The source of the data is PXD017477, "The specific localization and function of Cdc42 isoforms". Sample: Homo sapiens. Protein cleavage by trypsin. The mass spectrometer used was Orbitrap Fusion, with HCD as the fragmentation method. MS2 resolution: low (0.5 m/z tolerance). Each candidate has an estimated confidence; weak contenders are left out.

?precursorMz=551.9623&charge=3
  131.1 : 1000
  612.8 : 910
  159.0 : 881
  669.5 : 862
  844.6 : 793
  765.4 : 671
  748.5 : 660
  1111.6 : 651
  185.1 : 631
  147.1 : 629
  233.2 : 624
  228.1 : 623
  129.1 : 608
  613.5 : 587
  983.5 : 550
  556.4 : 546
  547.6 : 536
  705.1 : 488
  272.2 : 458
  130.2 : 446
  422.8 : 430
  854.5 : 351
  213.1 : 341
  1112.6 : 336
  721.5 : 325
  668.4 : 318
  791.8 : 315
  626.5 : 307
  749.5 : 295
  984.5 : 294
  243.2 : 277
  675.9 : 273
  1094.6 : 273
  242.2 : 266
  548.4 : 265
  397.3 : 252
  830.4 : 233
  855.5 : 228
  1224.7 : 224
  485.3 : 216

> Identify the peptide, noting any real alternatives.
{"ASSALIQESLKESYK": "99%"}

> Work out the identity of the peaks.
a2+ = 131.1; y10++ = 612.8; b2+ = 159.0; y11++ = 669.5; y13++ = 748.5; y9+ = 1111.6; y1+ = 147.1; b3-H2O+ = 228.1; y1-H2O+ = 129.1; y8+ = 983.5; y9++ = 556.4; y12++ = 705.1; y7+ = 854.5; y9+ iso1 = 1112.6; y14++ = 791.8; y8+ iso1 = 984.5; y9-NH3+ = 1094.6; y3+ = 397.3; y7+ iso1 = 855.5; y10+ = 1224.7